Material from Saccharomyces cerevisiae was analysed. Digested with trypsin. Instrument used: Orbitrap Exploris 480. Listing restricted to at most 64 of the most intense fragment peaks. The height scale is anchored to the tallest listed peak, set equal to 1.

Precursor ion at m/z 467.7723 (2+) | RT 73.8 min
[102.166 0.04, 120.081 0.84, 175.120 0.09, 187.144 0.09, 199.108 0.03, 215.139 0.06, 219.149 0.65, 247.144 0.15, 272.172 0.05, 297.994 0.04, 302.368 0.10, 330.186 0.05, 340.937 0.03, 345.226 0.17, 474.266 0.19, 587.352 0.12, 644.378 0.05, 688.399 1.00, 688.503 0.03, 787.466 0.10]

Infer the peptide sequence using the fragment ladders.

Precursor: m/z 467.7723; charge: 2+; neutral mass: 933.530 Da.

y series, read from the C-terminus, beginning at water plus a proton (19.018):
y1 175.120: +156.102 = R
y3 345.226: +170.106 = a gap that fits A + V, or G + L/I (order open)
y4 474.266: +129.040 = E
y5 587.352: +113.086 = L/I
y6 688.399: +101.047 = T
y7 787.466: +99.067 = V
Step from the last y ion to MH+: 147.07 = F

The steps fix FVTLE<gap 170.106>R, where a mass stands for residues that they leave open. I and L are not distinguished.

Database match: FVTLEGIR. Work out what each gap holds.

170.106 Da is GI, whose residues add up to 170.106.
Its calculated mass is 933.528 Da, and the precursor gives 933.530.

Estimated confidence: 99%
Peak annotations: 175.120: y1+ | 345.226: y3+ | 474.266: y4+ | 587.352: y5+ | 688.399: y6+ | 787.466: y7+ | 247.144: b2+ | 330.186: b3-H2O+ | 219.149: a2+ | 187.144: internal-TL-CO | 215.139: internal-TL | 120.081: immonium F